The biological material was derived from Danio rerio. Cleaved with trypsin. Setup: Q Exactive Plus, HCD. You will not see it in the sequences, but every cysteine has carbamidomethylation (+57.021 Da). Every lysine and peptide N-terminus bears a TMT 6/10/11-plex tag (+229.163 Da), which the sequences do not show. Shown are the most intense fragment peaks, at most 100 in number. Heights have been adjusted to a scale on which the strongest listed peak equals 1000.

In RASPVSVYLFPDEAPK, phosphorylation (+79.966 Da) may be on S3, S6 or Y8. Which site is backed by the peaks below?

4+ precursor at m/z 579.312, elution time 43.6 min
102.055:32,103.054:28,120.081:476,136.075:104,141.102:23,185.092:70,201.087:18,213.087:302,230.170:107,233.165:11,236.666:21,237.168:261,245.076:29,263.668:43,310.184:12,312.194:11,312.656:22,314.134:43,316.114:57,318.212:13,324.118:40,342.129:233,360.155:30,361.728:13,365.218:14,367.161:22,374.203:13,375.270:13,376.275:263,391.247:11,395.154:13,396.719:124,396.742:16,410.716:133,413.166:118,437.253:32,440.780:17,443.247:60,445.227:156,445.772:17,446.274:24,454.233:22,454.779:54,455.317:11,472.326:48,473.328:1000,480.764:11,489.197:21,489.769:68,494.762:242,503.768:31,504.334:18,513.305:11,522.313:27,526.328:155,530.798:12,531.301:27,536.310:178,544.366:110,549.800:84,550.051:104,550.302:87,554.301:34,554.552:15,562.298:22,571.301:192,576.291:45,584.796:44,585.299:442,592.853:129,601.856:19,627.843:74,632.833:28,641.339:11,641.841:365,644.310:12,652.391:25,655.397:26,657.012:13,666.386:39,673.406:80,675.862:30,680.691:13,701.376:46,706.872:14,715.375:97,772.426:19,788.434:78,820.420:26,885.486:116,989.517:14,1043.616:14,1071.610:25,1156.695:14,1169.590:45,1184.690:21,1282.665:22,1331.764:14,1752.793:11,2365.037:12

Modification at S3 explains b3(2+) at 312.656, b5(2+) at 410.716 and b5 at 820.420; modification at S6 does not. The observation of b5(2+) at 410.716, b7(2+) at 503.768 and b5 at 820.420 is consistent with S3 and inconsistent with Y8. Modified at S3: RAS[Phospho]PVSVYLFPDEAPK.

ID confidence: 0.99
Peak annotations: E immonium = 102.06; F immonium = 120.08; Y immonium = 136.08; internal PD-CO = 185.09; internal EA = 201.09; internal PD = 213.09; tag ion = 230.17; y2(2+) = 237.17; internal DE = 245.08; b3-H3PO4(2+) = 263.67; b4-H3PO4(2+) = 312.19; b3(2+) = 312.66; internal DEA = 316.11; internal PDE-H2O = 324.12; internal PDE = 342.13; internal FPD = 360.16; b5-H3PO4(2+) = 361.73; y1 = 376.28; b5(2+) = 410.72; internal PDEA = 413.17; y6(2+) = 443.25; b6-H2O(2+) = 445.23; b6(2+) = 454.23; b7-H3PO4(2+) = 454.78; y2-H2O = 455.32; y2 = 473.33; internal FPDE = 489.20; b7-H2O(2+) = 494.76; b7(2+) = 503.77; b3-H3PO4 = 526.33; b8-H3PO4(2+) = 536.31; y3 = 544.37; b8-H2O(2+) = 576.29; b8(2+) = 585.30; b9-H3PO4(2+) = 592.85; b9-H2O(2+) = 632.83; b9(2+) = 641.84; y4-H2O = 655.40; b10-H3PO4(2+) = 666.39; y4 = 673.41; b10(2+) = 715.38; b12-H3PO4(2+) = 772.43; y5 = 788.43; b5 = 820.42; y6 = 885.49; b8-H3PO4 = 1071.61; b8 = 1169.59; b9-H3PO4 = 1184.69; b9 = 1282.67; b10-H3PO4 = 1331.76